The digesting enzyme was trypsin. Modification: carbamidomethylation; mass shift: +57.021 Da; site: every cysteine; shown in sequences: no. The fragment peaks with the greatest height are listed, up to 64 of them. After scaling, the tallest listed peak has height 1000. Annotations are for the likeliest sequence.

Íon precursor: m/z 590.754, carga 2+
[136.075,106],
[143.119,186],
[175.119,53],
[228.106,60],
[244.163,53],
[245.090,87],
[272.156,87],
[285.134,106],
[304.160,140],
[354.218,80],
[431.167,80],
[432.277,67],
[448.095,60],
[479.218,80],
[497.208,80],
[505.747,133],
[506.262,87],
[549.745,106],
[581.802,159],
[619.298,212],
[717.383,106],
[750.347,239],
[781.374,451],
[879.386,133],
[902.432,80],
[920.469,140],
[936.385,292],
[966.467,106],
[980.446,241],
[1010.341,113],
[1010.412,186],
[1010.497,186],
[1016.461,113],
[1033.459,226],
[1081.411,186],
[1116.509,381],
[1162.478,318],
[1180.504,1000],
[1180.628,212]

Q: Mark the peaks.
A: y1 (175.119); y2 (304.160); y5 (619.298); y6 (750.347); y7 (879.386); y9 (1033.459); b4 (431.167)

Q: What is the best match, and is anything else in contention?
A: {"M[Oxidation]PGEMSVEER": "99%"}

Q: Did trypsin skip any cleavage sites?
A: Zero missed sites.

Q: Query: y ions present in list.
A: y1, y2, y5, y6, y7 and y9.

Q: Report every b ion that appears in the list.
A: b4.